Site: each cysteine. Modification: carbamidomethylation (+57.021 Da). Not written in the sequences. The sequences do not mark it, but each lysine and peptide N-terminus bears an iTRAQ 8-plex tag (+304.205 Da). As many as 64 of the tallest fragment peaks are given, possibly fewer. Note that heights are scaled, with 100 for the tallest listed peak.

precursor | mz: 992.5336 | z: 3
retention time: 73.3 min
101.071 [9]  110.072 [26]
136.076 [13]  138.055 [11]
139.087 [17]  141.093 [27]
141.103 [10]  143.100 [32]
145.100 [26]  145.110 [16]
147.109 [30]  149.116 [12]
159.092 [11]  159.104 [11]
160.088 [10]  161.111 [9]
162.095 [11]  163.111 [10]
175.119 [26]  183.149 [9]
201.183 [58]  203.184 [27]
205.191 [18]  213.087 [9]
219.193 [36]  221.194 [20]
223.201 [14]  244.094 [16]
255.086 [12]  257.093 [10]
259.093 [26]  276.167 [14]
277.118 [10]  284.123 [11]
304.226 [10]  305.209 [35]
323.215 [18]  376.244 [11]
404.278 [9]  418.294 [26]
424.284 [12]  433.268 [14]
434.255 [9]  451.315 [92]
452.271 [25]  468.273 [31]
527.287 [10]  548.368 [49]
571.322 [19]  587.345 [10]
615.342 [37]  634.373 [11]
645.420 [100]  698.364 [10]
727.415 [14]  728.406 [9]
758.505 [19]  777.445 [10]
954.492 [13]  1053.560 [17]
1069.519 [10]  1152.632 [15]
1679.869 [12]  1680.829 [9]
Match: YFPAGNVVNEGFFEENVLPPK (highly likely)
PTMs: only the fixed ones
Elemental formula: C126[13C]14H207N31[15N]2O38
Monoisotopic mass: 2974.5690 Da
Precursor mass error: +3.3 ppm
Matched intensity: 35%
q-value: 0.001
Order not fixed by the main ion series: P3-N6, N9-V17
Peak labels:
imm(Y)	136.076
tag ion	305.209
y3^2	323.215
y1	451.315
b1	468.273
y2	548.368
a2	587.345
b2	615.342
y3	645.420
y4	758.505
b6	954.492
b7	1053.560
b8	1152.632

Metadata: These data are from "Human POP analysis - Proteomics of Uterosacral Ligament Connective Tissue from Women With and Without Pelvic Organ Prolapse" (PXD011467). Source organism: Homo sapiens. Conditions of this sample: material: uterosacral ligament connective tissue. Digestion was done with trypsin. MS used: Q Exactive.